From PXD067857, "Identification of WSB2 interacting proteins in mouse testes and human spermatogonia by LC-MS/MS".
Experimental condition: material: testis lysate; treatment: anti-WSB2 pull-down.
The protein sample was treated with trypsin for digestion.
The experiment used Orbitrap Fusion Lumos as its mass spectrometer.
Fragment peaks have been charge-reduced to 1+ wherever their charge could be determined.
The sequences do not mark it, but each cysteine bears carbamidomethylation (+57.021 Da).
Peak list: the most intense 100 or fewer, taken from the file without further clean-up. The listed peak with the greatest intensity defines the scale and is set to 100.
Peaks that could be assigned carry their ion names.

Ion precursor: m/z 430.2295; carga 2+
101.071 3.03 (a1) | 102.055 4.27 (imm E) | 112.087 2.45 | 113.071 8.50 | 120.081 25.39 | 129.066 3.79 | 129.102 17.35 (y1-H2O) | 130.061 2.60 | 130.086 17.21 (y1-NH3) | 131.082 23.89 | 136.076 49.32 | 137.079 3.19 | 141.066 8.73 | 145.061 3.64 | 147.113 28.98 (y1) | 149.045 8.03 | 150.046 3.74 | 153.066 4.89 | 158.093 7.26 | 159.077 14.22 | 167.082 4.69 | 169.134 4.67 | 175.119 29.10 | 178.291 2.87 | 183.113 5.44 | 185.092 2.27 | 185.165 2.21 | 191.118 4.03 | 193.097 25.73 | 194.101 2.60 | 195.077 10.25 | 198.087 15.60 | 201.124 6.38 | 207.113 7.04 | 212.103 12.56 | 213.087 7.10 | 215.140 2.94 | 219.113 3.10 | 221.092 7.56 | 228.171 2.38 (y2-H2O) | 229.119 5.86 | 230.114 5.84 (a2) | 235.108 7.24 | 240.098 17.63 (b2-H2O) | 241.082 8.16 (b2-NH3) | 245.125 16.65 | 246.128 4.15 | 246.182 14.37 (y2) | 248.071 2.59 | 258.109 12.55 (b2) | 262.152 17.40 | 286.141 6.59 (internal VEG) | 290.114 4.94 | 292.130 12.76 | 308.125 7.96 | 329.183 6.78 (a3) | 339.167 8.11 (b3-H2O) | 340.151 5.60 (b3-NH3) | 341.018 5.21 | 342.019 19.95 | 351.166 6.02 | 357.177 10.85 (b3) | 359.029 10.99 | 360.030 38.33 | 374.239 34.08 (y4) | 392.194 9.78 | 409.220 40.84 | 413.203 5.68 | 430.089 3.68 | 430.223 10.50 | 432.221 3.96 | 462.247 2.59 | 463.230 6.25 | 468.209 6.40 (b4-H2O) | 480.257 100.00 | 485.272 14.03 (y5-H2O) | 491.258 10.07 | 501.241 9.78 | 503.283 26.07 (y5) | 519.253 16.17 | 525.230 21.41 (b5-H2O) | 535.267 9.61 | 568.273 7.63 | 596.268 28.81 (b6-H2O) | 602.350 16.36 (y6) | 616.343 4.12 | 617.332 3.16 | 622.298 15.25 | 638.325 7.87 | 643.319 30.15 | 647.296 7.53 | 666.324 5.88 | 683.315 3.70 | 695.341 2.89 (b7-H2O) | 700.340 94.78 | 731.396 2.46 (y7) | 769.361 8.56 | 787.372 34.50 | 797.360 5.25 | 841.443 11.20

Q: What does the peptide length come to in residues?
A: 8 amino acid residues.

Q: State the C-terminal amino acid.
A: Lysine, K.

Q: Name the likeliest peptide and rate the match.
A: QEVEGAVK (almost certain, 99%)

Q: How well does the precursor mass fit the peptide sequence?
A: Calculated m/z 430.2296 implies an error of -0.3 ppm.

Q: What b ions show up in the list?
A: b2 and b3.

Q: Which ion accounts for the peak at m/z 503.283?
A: The identity of the m/z 503.283 peak is y5: the last 5 residues (EGAVK), charge 1+.

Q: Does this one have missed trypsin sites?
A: None present.